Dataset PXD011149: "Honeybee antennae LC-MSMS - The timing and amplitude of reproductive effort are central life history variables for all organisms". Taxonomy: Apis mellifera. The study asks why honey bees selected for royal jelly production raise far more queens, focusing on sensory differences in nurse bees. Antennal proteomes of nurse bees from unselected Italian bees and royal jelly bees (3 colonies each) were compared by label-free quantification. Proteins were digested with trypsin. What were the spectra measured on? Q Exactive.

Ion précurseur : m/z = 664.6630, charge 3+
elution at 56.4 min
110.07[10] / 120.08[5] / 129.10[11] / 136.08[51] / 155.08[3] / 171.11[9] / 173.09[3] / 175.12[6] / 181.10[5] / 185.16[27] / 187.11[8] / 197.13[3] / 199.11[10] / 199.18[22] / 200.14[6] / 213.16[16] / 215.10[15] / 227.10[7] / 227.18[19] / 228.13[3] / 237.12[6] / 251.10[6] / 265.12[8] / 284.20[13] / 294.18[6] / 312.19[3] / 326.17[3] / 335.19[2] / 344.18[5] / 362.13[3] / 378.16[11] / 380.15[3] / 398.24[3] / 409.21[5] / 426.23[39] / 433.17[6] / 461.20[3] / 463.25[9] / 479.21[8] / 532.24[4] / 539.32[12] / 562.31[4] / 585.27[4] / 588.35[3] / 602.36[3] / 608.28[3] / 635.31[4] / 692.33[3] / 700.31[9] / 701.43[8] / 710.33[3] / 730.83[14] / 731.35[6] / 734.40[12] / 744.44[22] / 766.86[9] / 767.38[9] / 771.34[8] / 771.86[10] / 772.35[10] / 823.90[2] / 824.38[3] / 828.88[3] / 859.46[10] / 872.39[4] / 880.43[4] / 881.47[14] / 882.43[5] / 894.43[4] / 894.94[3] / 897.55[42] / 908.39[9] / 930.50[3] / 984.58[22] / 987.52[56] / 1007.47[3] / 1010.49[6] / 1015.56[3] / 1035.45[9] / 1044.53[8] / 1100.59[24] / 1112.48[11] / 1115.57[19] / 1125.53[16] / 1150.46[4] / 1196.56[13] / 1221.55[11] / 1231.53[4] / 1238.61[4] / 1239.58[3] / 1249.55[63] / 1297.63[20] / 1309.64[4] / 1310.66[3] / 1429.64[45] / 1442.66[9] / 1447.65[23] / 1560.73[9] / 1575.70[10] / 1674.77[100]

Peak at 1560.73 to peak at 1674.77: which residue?
gap=114.04; residue=asparagine (N); residue mass=114.04

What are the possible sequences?
VDYTADKDGFHPTINLVS (almost certain, 99%)

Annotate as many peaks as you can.
110.07 [Imm-H]; 120.08 [Imm-F]; 136.08 [Imm-Y]; 187.11 [a2]; 215.10 [b2]; 294.18 [internal PTI-H2O]; 312.19 [internal PTI]; 362.13 [internal DYT-H2O]; 378.16 [b3]; 380.15 [internal DYT]; 426.23 [internal PTIN]; 461.20 [b4-H2O]; 479.21 [b4]; 532.24 [b5-H2O]; 539.32 [internal PTINL]; 771.86 [b14-H2O²⁺]; 772.35 [b14-NH3²⁺]; 828.88 [b15-H2O²⁺]; 880.43 [y16-H2O²⁺]; 894.43 [b16²⁺]; 908.39 [b8]; 1112.48 [b10]; 1221.55 [a11]; 1231.53 [b11-H2O]; 1249.55 [b11]; 1310.66 [y12-NH3]; 1429.64 [b13-H2O]; 1447.65 [b13]; 1560.73 [b14]; 1674.77 [b15]

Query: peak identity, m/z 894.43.
At m/z 894.43: b16²⁺, corresponding to the first 16 residues (VDYTADKDGFHPTINL), charge 2+.